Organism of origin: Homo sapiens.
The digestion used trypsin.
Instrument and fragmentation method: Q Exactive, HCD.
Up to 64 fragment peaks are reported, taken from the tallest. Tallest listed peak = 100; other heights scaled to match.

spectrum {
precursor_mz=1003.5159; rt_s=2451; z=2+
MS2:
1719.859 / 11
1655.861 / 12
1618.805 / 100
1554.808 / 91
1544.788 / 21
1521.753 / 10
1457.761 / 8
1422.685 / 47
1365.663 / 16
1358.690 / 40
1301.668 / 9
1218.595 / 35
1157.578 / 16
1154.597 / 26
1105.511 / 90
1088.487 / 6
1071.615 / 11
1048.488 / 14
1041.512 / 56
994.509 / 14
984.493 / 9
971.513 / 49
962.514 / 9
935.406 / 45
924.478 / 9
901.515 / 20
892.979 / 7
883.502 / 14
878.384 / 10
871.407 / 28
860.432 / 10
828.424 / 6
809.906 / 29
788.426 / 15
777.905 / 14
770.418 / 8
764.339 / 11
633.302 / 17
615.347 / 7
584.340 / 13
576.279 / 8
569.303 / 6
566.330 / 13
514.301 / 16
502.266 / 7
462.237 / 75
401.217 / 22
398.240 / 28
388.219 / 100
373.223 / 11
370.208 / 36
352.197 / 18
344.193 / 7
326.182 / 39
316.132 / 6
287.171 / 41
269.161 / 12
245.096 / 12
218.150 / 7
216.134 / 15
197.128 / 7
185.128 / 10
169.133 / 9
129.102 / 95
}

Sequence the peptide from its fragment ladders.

The uncharged mass of the precursor at m/z 1003.5159 (2+) is 2005.017 Da.

For the y series, read from the C-terminus and start from water plus a proton (19.018):
y2 218.150: +199.132 = a gap that fits A + K (order open)
y4 462.237: +244.087 = a gap that fits D + E, or M(+15.99) + P (order open)
y5 576.279: +114.042 = N
y6 633.302: +57.023 = G
y7 764.339: +131.037 = M
y8 878.384: +114.045 = N
y9 935.406: +57.022 = G
y10 1048.488: +113.082 = L/I
y11 1105.511: +57.023 = G
y12 1218.595: +113.084 = L/I
y13 1365.663: +147.068 = F
y14 1422.685: +57.022 = G
y15 1521.753: +99.068 = V
y16 1618.805: +97.052 = P
y17 1719.859: +101.054 = T
From the last y ion to the whole peptide (MH+): 286.17 = a gap of unknown composition

b ladder, starting at 1.007 for a proton, read from the N-terminus:
b 287.171: +286.164 = a gap of unknown composition
b 388.219: +101.048 = T
b 584.340: +196.121 = a gap that fits P + V (order open)
b 788.426: +204.086 = a gap that fits F + G (order open)
b 901.515: +113.089 = L/I
b 1071.615: +170.100 = a gap that fits A + V, or G + L/I (order open)
b 1544.788: +473.173 = a gap of unknown composition

Together the steps give [286.164]TPVGFLGLGNMGN[244.087][199.132], with each open stretch written as its mass. Read L as L or I.

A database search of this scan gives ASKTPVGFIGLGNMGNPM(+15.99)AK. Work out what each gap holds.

ASK accounts for the 286.164 gap (calc. 286.164).
PM(+15.99) accounts for the 244.087 gap (calc. 244.088).
AK accounts for the 199.132 gap (calc. 199.132).
Total: 2005.013 Da calculated, 2005.017 Da from the precursor.

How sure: 95%
What each peak is:
218.150: y2
462.237: y4
576.279: y5
633.302: y6
764.339: y7
878.384: y8
935.406: y9
1048.488: y10
1105.511: y11
1218.595: y12
1365.663: y13
1422.685: y14
1521.753: y15
1618.805: y16
809.906: y16++
1719.859: y17
860.432: y17++
924.478: y18++
287.171: b3
388.219: b4
584.340: b6
788.426: b8
901.515: b9
1071.615: b11
1544.788: b16
129.102: y1-H2O
398.240: y4-CH4SO
569.303: y6-CH4SO
871.407: y9-CH4SO
984.493: y10-CH4SO
1041.512: y11-CH4SO
1088.487: y11-NH3
1154.597: y12-CH4SO
1301.668: y13-CH4SO
1358.690: y14-CH4SO
1457.761: y15-CH4SO
1554.808: y16-CH4SO
777.905: y16-CH4SO++
1655.861: y17-CH4SO
269.161: b3-H2O
370.208: b4-H2O
566.330: b6-H2O
770.418: b8-H2O
883.502: b9-H2O
971.513: prec-CH4SO++
994.509: prec-H2O++
169.133: int(PV-CO)
197.128: int(PV)
216.134: int(SK)
245.096: int(PM(+15.99))
316.132: int(PM(+15.99)A)
401.217: int(PVGF)
514.301: int(PVGFI)